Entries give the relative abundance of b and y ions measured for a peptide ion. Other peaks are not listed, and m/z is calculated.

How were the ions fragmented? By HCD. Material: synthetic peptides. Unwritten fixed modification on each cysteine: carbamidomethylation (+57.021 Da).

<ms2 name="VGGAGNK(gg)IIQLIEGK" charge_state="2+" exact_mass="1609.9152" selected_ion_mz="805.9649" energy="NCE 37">
<mz_values>147.1128 157.0972 204.1343 214.1186 285.1557 333.1768 446.2609 456.2201 559.3450 687.4036 698.3580 800.4876 811.4421 913.5717 924.5261 1052.5847 1155.7096 1165.6688 1326.7739</mz_values>
<intensity_values>270 190 999 470 110 859 539 120 430 420 250 739 260 539 130 120 90 70 120</intensity_values>
<annotation>"y1" "b2" "y2" "b3" "b4" "y3" "y4" "b6" "y5" "y6" "b7" "y7" "b8" "y8" "b9" "b10" "y9" "b11" "y11"</annotation>
</ms2>

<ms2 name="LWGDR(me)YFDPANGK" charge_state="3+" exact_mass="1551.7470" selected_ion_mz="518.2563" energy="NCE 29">
<mz_values>147.1128 204.1343 243.6372 300.1707 301.1506 318.1772 389.2143 486.2671 541.2749 598.7884 601.2940 618.2958 627.2991 720.3387</mz_values>
<intensity_values>30 90 30 110 30 90 30 619 40 20 20 40 999 569</intensity_values>
<annotation>"y1" "y2" "y5++" "b2" "y6++" "y3" "y4" "y5" "y9++" "y10++" "y6" "b10++" "y11++" "y12++"</annotation>
</ms2>

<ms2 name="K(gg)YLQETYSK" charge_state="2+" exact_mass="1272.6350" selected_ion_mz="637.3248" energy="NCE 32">
<mz_values>147.1128 234.1448 397.2082 406.2085 498.2558 519.2925 627.2985 647.3511 755.3570 776.3937 868.4411 877.4414 1031.5044 1040.5048 1127.5367</mz_values>
<intensity_values>140 310 230 170 260 220 240 50 350 60 999 80 490 50 40</intensity_values>
<annotation>"y1" "y2" "y3" "b2" "y4" "b3" "y5" "b4" "y6" "b5" "y7" "b6" "y8" "b7" "b8"</annotation>
</ms2>

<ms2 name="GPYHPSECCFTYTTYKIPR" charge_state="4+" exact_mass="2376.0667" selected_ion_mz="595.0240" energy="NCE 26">
<mz_values>155.0815 175.1190 272.1717 338.7107 384.6692 385.2558 389.2345 430.5678 439.7584 455.2037 464.6845 483.9113 513.3508 521.2900 537.2549 544.6998 552.2565 571.8138 618.2341 639.2885 641.6307 645.3481 668.7579 676.4141 687.3170 725.3634 741.6714 768.3311 777.4617 805.3787 869.9000 878.5094 913.4160 928.3618 961.9424 1041.5728 1088.3925 1142.6205</mz_values>
<intensity_values>95 12 107 36 107 95 48 12 119 178 226 36 95 297 214 178 12 904 24 48 285 999 12 107 24 595 166 250 95 214 24 143 24 155 202 83 71 36</intensity_values>
<annotation>"b2" "y1" "y2" "y5++" "b7++" "y3" "y6++" "y10+++" "y7++" "b4" "b8++" "y11+++" "y4" "y8++" "y12+++" "b9++" "b5" "y9++" "b10++" "b6" "y15+++" "y10++" "b11++" "y5" "y16+++" "y11++" "y17+++" "b7" "y6" "y12++" "y13++" "y7" "y14++" "b8" "y15++" "y8" "b9" "y9"</annotation>
</ms2>

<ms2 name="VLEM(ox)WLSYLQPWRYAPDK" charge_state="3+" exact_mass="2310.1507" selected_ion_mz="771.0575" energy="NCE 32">
<mz_values>147.1128 213.1598 262.1397 342.2024 359.1925 430.2296 468.2403 489.2378 516.7667 580.7960 593.2930 637.3380 675.3171 718.8697 749.3940 762.3857 788.4011 818.9277 875.4332 911.9674 935.4734 985.4851 1032.5261 1038.4965 1050.0063 1106.5485 1160.5847 1273.6688 1279.6392 1436.7321 1523.7642 1636.8481</mz_values>
<intensity_values>200 579 80 210 779 100 10 110 220 70 50 130 60 170 70 819 30 519 20 470 60 200 999 20 230 50 200 120 50 90 150 40</intensity_values>
<annotation>"y1" "b2" "y2" "b3" "y3" "y4" "y7++" "b4" "y8++" "y9++" "y5" "y10++" "b5" "y11++" "y6" "y12++" "b6" "y13++" "b7" "y14++" "y7" "y15++" "y8" "b8" "y16++" "y17++" "y9" "y10" "b10" "y11" "y12" "y13"</annotation>
</ms2>

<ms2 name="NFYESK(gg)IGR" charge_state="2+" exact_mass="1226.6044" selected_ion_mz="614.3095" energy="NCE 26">
<mz_values>175.1190 232.1404 262.1186 345.2245 425.1819 483.7538 554.2245 557.2880 587.3624 674.3944 803.4370 883.3945 966.5003 996.4785 1113.5687</mz_values>
<intensity_values>30 160 340 130 220 190 50 190 80 370 559 20 999 30 20</intensity_values>
<annotation>"y1" "y2" "b2" "y3" "b3" "y7++" "b4" "y8++" "y4" "y5" "y6" "b6" "y7" "b7" "y8"</annotation>
</ms2>

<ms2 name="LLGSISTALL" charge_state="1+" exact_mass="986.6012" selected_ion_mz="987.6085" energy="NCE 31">
<mz_values>227.1754 245.1860 284.1969 371.2289 484.3130 571.3450 743.4298 856.5139</mz_values>
<intensity_values>519 177 266 999 253 139 329 89</intensity_values>
<annotation>"b2" "y2" "b3" "b4" "b5" "b6" "b8" "b9"</annotation>
</ms2>

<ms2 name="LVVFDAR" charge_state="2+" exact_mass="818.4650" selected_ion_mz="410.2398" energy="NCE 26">
<mz_values>175.1190 213.1598 246.1561 304.1635 312.2282 361.1830 508.2514 607.3198 706.3882</mz_values>
<intensity_values>20 300 390 30 20 70 240 999 110</intensity_values>
<annotation>"y1" "b2" "y2" "y5++" "b3" "y3" "y4" "y5" "y6"</annotation>
</ms2>